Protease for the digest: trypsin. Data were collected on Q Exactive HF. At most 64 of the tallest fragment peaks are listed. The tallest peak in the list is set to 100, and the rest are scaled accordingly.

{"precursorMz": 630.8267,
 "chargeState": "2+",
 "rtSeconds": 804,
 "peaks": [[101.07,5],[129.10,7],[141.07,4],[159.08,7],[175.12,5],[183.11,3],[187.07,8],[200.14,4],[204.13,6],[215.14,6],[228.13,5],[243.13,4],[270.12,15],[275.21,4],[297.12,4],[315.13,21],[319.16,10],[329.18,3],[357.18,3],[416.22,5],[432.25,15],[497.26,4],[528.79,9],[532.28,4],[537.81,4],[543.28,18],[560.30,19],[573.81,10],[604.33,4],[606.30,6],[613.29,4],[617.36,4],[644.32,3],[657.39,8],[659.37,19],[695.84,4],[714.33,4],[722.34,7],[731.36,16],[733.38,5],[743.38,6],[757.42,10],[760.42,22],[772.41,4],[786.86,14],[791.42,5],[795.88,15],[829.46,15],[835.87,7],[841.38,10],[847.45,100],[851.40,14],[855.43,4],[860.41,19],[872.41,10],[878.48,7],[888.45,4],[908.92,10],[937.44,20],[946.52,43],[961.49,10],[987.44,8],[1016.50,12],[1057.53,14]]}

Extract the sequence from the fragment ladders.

The 2+ precursor ion, m/z 630.8267, has neutral mass 1259.639 Da.

In the y series, reading runs from the C-terminus and begins at water plus a proton (19.018):
y2 204.13: +185.11 = a gap (could be G + K, in either order)
y3 319.16: +115.03 = D
y4 432.25: +113.09 = L/I
y5 560.30: +128.05 = Q
y6 659.37: +99.07 = V
y7 760.42: +101.05 = T
y8 847.45: +87.03 = S
y9 946.52: +99.07 = V
From the last y ion up to MH+: 314.13 = a gap (could be Q + W, in either order)

b series, read from the N-terminus, beginning at a proton (1.007):
b? 187.07: +186.06 = a gap (could be W, or A + D, or E + G, in either order)
b? 315.13: +128.06 = Q

So far the sequence reads <gap 186.06>QVSTVQLD<gap 185.11>, with masses in place of the unread parts. L is written for L/I.

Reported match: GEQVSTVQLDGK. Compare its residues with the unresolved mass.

The gap of 186.06 is GE, calculated 186.064.
The gap of 185.11 is GK, calculated 185.116.
The peptide's calculated mass is 1259.636 Da.

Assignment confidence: almost certain
Assignments: y8 at 847.45; y9 at 946.52; y7 at 760.42; b3 at 315.13; y5 at 560.30; y6 at 659.37; y5-NH3 at 543.28; y4 at 432.25; y3 at 319.16; y10-H2O++ at 528.79; b2 at 187.07; y1-H2O at 129.10; a2 at 159.08; y2 at 204.13; imm. Q at 101.07; QV internal at 228.13; QVST internal at 416.22; b3-H2O at 297.12; QV-CO internal at 200.14; EQV internal at 357.18; TVQ internal at 329.18